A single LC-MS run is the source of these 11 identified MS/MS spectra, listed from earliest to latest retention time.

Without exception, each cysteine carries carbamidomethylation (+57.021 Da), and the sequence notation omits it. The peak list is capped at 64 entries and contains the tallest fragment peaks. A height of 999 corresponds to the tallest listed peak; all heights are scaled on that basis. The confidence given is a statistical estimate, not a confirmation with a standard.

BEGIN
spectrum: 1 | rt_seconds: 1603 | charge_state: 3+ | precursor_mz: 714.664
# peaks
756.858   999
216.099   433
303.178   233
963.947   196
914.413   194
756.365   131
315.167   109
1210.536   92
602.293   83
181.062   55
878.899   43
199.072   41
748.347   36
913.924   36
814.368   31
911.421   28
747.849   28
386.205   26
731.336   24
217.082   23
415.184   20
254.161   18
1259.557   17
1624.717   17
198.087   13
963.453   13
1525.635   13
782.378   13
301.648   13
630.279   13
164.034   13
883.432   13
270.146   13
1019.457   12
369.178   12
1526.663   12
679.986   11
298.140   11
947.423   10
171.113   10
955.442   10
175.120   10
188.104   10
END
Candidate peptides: {"SQVAEDPRPSQSQ(deam)EPSDQR": "highly likely", "SQVAEDPRPSQ(deam)SQEPSDQR": "less likely"}
PTMs: deamidation on Q13; Protein match: 1-aminocyclopropane-1-carboxylate synthase-like protein 1 (ACCS, Q96QU6); Species: Homo sapiens; Stretches of unproven order: S1-Q2, P7-R8, P9-Q13, P15-D17
Assignments for the leading candidate:
mz,ion
175.120,y1
303.178,y2
602.293,y5
301.648,y5 2+
731.336,y6
1259.557,y11
756.858,y13 2+
814.368,y14 2+
878.899,y15 2+
914.413,y16 2+
963.947,y17 2+
216.099,b2
315.167,b3
386.205,b4
630.279,b6
883.432,b8
747.849,y13-H2O 2+
748.347,y13-NH3 2+
955.442,y17-NH3 2+
1019.457,y18-NH3 2+
198.087,b2-H2O
199.072,b2-NH3
298.140,b3-NH3
369.178,b4-NH3
963.453,b9-NH3
188.104,a2
171.113,int. VA
217.082,int. SQ(deam)
254.161,int. PR
415.184,int. VAED

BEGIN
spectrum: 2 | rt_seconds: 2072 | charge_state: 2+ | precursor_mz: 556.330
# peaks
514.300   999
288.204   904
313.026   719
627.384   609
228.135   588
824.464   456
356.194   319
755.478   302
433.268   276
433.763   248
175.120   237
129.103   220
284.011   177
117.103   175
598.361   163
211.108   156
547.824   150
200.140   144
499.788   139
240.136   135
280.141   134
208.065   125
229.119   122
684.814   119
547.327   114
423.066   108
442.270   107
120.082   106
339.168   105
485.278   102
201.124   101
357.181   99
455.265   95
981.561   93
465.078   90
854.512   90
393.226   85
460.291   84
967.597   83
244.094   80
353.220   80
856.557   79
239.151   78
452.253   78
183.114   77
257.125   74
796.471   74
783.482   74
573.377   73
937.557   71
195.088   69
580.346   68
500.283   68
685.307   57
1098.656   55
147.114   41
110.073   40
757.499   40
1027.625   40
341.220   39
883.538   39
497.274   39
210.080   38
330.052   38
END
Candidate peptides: {"LDQKLPELR": "almost certain"}
PTMs: none; Protein match: 1-aminocyclopropane-1-carboxylate synthase-like protein 1 (ACCS, Q96QU6); Species: Homo sapiens; Stretches of unproven order: P6-E7
Assignments:
mz,ion
175.120,y1
288.204,y2
514.300,y4
627.384,y5
755.478,y6
883.538,y7
442.270,y7 2+
499.788,y8 2+
229.119,b2
357.181,b3
485.278,b4
598.361,b5
824.464,b7
497.274,y4-NH3
433.268,y7-H2O 2+
433.763,y7-NH3 2+
211.108,b2-H2O
339.168,b3-H2O
580.346,b5-H2O
201.124,a2
547.327,p-H2O 2+
244.094,int. DQ
547.824,p-H2O 2+ iso1

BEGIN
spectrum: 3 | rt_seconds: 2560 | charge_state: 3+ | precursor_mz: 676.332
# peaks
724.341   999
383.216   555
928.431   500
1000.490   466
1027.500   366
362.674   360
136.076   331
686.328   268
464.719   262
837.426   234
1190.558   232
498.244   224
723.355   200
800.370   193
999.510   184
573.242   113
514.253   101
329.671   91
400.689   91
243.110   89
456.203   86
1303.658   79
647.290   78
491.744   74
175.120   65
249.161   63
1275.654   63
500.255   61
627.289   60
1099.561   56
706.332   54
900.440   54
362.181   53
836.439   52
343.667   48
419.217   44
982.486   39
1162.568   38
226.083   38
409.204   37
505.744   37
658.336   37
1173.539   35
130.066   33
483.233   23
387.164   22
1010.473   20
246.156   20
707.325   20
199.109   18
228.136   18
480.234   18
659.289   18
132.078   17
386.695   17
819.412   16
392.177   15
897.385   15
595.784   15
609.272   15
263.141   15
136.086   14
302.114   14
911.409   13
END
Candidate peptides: {"DRDWINQVYLPEN(deam)HAR": "almost certain"}
PTMs: deamidation on N13; Protein match: 1-aminocyclopropane-1-carboxylate synthase-like protein 1 (ACCS, Q96QU6); Species: Homo sapiens; Stretches of unproven order: D1-D3
Assignments:
mz,ion
175.120,y1
246.156,y2
383.216,y3
498.244,y4
627.289,y5
724.341,y6
362.674,y6 2+
837.426,y7
419.217,y7 2+
1000.490,y8
1099.561,y9
387.164,b3
573.242,b4
686.328,b5
343.667,b5 2+
800.370,b6
400.689,b6 2+
928.431,b7
464.719,b7 2+
1027.500,b8
514.253,b8 2+
1190.558,b9
595.784,b9 2+
1303.658,b10
480.234,y4-H2O
609.272,y5-H2O
706.332,y6-H2O
819.412,y7-H2O
982.486,y8-H2O
491.744,y8-H2O 2+
392.177,b6-NH3 2+
911.409,b7-NH3
456.203,b7-NH3 2+
1010.473,b8-NH3
505.744,b8-NH3 2+
1173.539,b9-NH3
658.336,a5
900.440,a7
999.510,a8
1162.568,a9
1275.654,a10
228.136,int. IN
243.110,int. NQ
263.141,int. VY
302.114,int. DW
136.076,imm(Y)

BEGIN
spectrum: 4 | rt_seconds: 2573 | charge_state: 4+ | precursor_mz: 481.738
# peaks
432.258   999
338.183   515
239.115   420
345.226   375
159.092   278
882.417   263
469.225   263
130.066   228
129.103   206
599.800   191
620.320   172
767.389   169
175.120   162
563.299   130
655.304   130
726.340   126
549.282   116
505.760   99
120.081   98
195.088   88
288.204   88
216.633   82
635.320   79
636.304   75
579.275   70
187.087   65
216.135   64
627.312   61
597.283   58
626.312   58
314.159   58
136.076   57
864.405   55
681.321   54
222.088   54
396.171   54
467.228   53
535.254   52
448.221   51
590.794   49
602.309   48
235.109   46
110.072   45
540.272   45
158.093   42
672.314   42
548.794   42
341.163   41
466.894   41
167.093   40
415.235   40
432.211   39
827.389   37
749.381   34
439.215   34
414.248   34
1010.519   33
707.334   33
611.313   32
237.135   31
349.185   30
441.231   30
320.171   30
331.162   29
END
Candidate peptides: {"THVMWATSKDFGMSGLR": "almost certain"}
PTMs: none; Protein match: 1-aminocyclopropane-1-carboxylate synthase-like protein 1 (ACCS, Q96QU6); Species: Homo sapiens; Stretches of unproven order: T1-H2
Assignments:
mz,ion
175.120,y1
288.204,y2
345.226,y3
432.258,y4
216.633,y4 2+
563.299,y5
620.320,y6
767.389,y7
882.417,y8
1010.519,y9
505.760,y9 2+
599.800,y11 2+
635.320,y12 2+
239.115,b2
338.183,b3
469.225,b4
655.304,b5
726.340,b6
827.389,b7
579.275,b10 2+
681.321,b12 2+
158.093,y1-NH3
414.248,y4-H2O
415.235,y4-NH3
602.309,y6-H2O
749.381,y7-H2O
864.405,y8-H2O
540.272,y10-H2O 2+
590.794,y11-H2O 2+
626.312,y12-H2O 2+
320.171,b3-H2O
672.314,b12-H2O 2+
441.231,a4
627.312,a5
216.135,int. SK
237.135,int. HV
331.162,int. SKD
432.211,int. TSKD
448.221,int. KDFG
110.072,imm(H)
120.081,imm(F)
159.092,imm(W)

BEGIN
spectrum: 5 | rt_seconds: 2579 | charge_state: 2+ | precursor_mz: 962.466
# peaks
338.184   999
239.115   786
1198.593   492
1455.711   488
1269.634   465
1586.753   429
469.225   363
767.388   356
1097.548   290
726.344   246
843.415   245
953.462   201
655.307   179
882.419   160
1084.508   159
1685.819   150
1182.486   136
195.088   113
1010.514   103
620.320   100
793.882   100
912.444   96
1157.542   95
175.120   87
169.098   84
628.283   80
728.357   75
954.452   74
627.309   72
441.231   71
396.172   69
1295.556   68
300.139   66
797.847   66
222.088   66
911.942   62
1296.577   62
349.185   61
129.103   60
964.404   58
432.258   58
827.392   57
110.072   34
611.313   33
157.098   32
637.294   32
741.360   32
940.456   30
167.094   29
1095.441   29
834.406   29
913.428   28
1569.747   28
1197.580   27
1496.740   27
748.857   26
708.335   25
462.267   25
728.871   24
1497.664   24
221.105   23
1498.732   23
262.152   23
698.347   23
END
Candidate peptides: {"THVMWATSKDFGMSGLR": "almost certain"}
PTMs: none; Protein match: 1-aminocyclopropane-1-carboxylate synthase-like protein 1 (ACCS, Q96QU6); Species: Homo sapiens; Stretches of unproven order: G12-M13, S14-L16
Assignments:
mz,ion
175.120,y1
432.258,y4
620.320,y6
767.388,y7
882.419,y8
1010.514,y9
1097.548,y10
1198.593,y11
1269.634,y12
1455.711,y13
728.357,y13 2+
1586.753,y14
793.882,y14 2+
1685.819,y15
843.415,y15 2+
911.942,y16 2+
239.115,b2
338.184,b3
469.225,b4
655.307,b5
726.344,b6
827.392,b7
1157.542,b10
834.406,y15-H2O 2+
221.105,b2-H2O
637.294,b5-H2O
708.335,b6-H2O
441.231,a4
627.309,a5
698.347,a6
953.462,p-H2O 2+
110.072,imm(H)
912.444,y16 2+ iso1

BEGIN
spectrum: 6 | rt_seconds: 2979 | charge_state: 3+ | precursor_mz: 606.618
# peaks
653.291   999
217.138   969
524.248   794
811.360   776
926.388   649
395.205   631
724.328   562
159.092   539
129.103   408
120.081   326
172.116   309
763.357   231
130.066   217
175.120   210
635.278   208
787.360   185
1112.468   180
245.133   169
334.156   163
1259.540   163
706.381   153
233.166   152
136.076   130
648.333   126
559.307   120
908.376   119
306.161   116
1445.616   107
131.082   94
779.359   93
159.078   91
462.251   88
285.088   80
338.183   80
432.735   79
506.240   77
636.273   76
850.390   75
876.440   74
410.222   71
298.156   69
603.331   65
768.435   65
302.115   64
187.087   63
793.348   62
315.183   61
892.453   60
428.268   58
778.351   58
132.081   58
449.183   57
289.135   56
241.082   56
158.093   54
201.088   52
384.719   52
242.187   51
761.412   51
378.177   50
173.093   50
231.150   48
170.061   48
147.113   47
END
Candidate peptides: {"MIKWFWDSAEEGYR": "almost certain"}
PTMs: none; Protein match: 1-aminocyclopropane-1-carboxylate synthase-like protein 1 (ACCS, Q96QU6); Species: Homo sapiens; Stretches of unproven order: M1-I2
Assignments:
mz,ion
175.120,y1
338.183,y2
395.205,y3
524.248,y4
653.291,y5
724.328,y6
811.360,y7
926.388,y8
1112.468,y9
1259.540,y10
1445.616,y11
787.360,y12 2+
245.133,b2
559.307,b4
706.381,b5
892.453,b6
158.093,y1-NH3
378.177,y3-NH3
506.240,y4-H2O
635.278,y5-H2O
793.348,y7-H2O
908.376,y8-H2O
778.351,y12-H2O 2+
217.138,a2
131.082,int. SA-CO
159.078,int. SA
173.093,int. AE-CO
201.088,int. AE
242.187,int. IK
302.115,int. WD
306.161,int. WF-CO
315.183,int. KW
334.156,int. WF
428.268,int. IKW
449.183,int. FWD
462.251,int. KWF
648.333,int. KWFW
120.081,imm(F)
136.076,imm(Y)
159.092,imm(W)

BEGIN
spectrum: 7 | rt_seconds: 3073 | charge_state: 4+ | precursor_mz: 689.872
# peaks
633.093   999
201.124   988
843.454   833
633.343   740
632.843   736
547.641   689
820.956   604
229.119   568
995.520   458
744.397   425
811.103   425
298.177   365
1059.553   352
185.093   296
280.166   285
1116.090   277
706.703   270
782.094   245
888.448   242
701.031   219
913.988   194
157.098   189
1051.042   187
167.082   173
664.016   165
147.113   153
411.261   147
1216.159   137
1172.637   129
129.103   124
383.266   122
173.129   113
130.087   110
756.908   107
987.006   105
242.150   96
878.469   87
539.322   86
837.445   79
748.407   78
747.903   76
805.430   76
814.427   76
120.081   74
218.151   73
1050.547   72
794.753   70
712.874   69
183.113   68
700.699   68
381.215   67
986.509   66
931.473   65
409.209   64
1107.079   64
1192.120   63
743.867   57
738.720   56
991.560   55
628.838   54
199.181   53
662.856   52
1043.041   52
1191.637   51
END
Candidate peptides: {"VEPSLLQYADWRGHLFLREEVAK": "almost certain"}
PTMs: none; Protein match: 1-aminocyclopropane-1-carboxylate synthase-like protein 1 (ACCS, Q96QU6); Species: Homo sapiens; Stretches of unproven order: V1-E2, W11-L15, F16-V21
Assignments:
mz,ion
147.113,y1
218.151,y2
991.560,y8
820.956,y13 2+
547.641,y13 3+
878.469,y14 2+
913.988,y15 2+
995.520,y16 2+
664.016,y16 3+
1059.553,y17 2+
706.703,y17 3+
1116.090,y18 2+
744.397,y18 3+
1172.637,y19 2+
782.094,y19 3+
1216.159,y20 2+
811.103,y20 3+
843.454,y21 3+
632.843,y21 4+
229.119,b2
129.103,y1-H2O
130.087,y1-NH3
986.509,y16-H2O 2+
987.006,y16-NH3 2+
1050.547,y17-H2O 2+
1051.042,y17-NH3 2+
1107.079,y18-H2O 2+
201.124,a2
298.177,a3
157.098,int. PS-CO
167.082,int. PS-H2O
185.093,int. PS
242.150,int. LQ
411.261,int. PSLL
539.322,int. PSLLQ
120.081,imm(F)
633.093,y21 4+ iso1
633.343,y21 4+ iso2

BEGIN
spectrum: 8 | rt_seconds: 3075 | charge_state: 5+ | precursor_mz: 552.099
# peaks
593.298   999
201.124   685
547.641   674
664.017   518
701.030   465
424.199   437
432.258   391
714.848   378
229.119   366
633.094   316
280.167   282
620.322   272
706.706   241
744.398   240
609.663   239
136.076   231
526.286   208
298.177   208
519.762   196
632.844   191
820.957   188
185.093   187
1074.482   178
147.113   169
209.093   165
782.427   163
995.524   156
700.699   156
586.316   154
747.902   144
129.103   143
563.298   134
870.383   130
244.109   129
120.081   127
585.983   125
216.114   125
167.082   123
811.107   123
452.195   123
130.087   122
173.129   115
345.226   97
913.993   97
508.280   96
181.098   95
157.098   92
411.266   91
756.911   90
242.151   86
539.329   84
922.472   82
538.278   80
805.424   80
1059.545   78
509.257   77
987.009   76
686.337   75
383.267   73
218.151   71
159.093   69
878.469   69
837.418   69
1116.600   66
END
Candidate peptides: {"VEPSLLQYADWRGHLFLREEVAK": "highly likely"}
PTMs: none; Protein match: 1-aminocyclopropane-1-carboxylate synthase-like protein 1 (ACCS, Q96QU6); Species: Homo sapiens; Stretches of unproven order: V1-E2, S4-L5, W11-V21
Assignments:
mz,ion
147.113,y1
218.151,y2
820.957,y13 2+
547.641,y13 3+
878.469,y14 2+
585.983,y14 3+
913.993,y15 2+
609.663,y15 3+
995.524,y16 2+
664.017,y16 3+
1059.545,y17 2+
706.706,y17 3+
744.398,y18 3+
811.107,y20 3+
229.119,b2
526.286,b5
129.103,y1-H2O
130.087,y1-NH3
987.009,y16-NH3 2+
508.280,b5-H2O
201.124,a2
298.177,a3
157.098,int. PS-CO
167.082,int. PS-H2O
185.093,int. PS
242.151,int. LQ
120.081,imm(F)
136.076,imm(Y)
159.093,imm(W)
586.316,y14 3+ iso1

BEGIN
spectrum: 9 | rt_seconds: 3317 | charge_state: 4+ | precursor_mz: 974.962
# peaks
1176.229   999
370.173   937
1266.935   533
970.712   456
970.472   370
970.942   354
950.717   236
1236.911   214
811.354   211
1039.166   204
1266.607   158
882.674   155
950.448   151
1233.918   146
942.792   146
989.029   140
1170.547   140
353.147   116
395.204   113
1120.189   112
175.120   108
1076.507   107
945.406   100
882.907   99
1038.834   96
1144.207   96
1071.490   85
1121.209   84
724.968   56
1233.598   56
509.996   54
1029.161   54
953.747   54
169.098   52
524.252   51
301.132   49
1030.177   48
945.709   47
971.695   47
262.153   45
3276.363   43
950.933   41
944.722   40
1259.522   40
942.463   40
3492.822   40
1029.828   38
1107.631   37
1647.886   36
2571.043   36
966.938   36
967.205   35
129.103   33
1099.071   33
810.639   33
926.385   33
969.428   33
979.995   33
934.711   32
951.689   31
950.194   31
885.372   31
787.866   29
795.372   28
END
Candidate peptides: {"(ac)-GVGDPAMISSDTSYLSSRGRMIKWFWDSAEEGYR": "highly likely"}
PTMs: acetylation on the N-terminus; Protein match: 1-aminocyclopropane-1-carboxylate synthase-like protein 1 (ACCS, Q96QU6); Species: Homo sapiens; Stretches of unproven order: V2-D4, P5-A6, S9-D11, T12-W24, F25-W26, S28-E30, G32-Y33
Assignments:
mz,ion
175.120,y1
395.204,y3
524.252,y4
811.354,y7
926.385,y8
1259.522,y10
942.463,y23 3+
1038.834,y26 3+
1076.507,y27 3+
1120.189,y28 3+
1176.229,y30 3+
1266.607,y33 3+
353.147,b4-H2O
970.472,p-H2O 4+
970.712,p-NH3 4+
1039.166,y26 3+ iso1
1266.935,y33 3+ iso1

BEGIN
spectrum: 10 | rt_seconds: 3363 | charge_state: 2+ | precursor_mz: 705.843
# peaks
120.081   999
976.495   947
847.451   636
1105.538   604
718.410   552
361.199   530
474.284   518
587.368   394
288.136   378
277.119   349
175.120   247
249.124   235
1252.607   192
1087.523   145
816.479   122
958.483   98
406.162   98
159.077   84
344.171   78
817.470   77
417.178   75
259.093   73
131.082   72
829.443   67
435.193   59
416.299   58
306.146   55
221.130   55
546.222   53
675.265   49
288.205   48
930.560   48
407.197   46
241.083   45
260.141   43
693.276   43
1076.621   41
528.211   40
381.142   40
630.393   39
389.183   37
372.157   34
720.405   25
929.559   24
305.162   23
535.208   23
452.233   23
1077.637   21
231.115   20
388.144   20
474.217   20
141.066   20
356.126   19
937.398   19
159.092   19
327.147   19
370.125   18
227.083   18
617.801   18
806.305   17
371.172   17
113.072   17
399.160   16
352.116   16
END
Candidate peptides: {"GTFEEEMLLWR": "almost certain"}
PTMs: none; Protein match: 1-aminocyclopropane-1-carboxylate synthase-like protein 1 (ACCS, Q96QU6); Species: Homo sapiens; Stretches of unproven order: G1-T2
Assignments:
mz,ion
175.120,y1
361.199,y2
474.284,y3
587.368,y4
718.410,y5
847.451,y6
976.495,y7
1105.538,y8
1252.607,y9
159.077,b2
306.146,b3
435.193,b4
693.276,b6
937.398,b8
344.171,y2-NH3
829.443,y6-H2O
958.483,y7-H2O
1087.523,y8-H2O
617.801,y9-H2O 2+
141.066,b2-H2O
288.136,b3-H2O
417.178,b4-H2O
546.222,b5-H2O
675.265,b6-H2O
806.305,b7-H2O
131.082,a2
407.197,a4
221.130,int. TF-CO
231.115,int. TF-H2O
241.083,int. EE-H2O
249.124,int. TF
259.093,int. EE
277.119,int. FE
406.162,int. FEE
535.208,int. FEEE
120.081,imm(F)
159.092,imm(W)

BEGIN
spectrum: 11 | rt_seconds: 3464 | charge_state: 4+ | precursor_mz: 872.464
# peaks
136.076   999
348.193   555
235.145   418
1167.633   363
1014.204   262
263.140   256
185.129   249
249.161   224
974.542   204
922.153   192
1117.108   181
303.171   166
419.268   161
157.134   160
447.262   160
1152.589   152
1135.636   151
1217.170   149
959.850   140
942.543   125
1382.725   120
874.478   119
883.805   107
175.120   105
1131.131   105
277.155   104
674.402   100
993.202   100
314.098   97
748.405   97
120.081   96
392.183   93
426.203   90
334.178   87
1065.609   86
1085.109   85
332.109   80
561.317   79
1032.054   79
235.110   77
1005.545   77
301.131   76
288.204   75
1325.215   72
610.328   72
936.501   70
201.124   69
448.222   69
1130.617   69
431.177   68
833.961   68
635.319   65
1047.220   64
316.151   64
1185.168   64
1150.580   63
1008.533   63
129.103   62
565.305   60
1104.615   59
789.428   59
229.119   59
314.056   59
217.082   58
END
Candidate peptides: {"LAYVYLDSEVTGLDTRPFQLTVEKLEM(ox)ALR": "almost certain"}
PTMs: oxidation on M27; Protein match: 1-aminocyclopropane-1-carboxylate synthase-like protein 1 (ACCS, Q96QU6); Species: Homo sapiens; Stretches of unproven order: L1-A2, S8-E9, G12-L13, T15-T21, E23-K24, E26-A28
Assignments:
mz,ion
175.120,y1
288.204,y2
635.319,y5
748.405,y6
1005.545,y8
1104.615,y9
974.542,y16 2+
1032.054,y17 2+
1117.108,y19 2+
1167.633,y20 2+
1217.170,y21 2+
1325.215,y23 2+
883.805,y23 3+
1382.725,y24 2+
922.153,y24 3+
959.850,y25 3+
1014.204,y26 3+
1047.220,y27 3+
185.129,b2
348.193,b3
447.262,b4
610.328,b5
942.543,y16-CH4SO 2+
1085.109,y19-CH4SO 2+
1135.636,y20-CH4SO 2+
1185.168,y21-CH4SO 2+
157.134,a2
419.268,a4
201.124,int. VT
217.082,int. SE
229.119,int. LD
235.110,int. AY
235.145,int. YV-CO
249.161,int. YL-CO
263.140,int. YV
277.155,int. YL
314.098,int. DSE-H2O
316.151,int. LDS
332.109,int. DSE
334.178,int. AYV
392.183,int. YLD
426.203,int. YVY
431.177,int. DSEV
120.081,imm(F)
136.076,imm(Y)

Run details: Sample from Homo sapiens. Proteins were proteolysed with trypsin. Acquired with HCD fragmentation.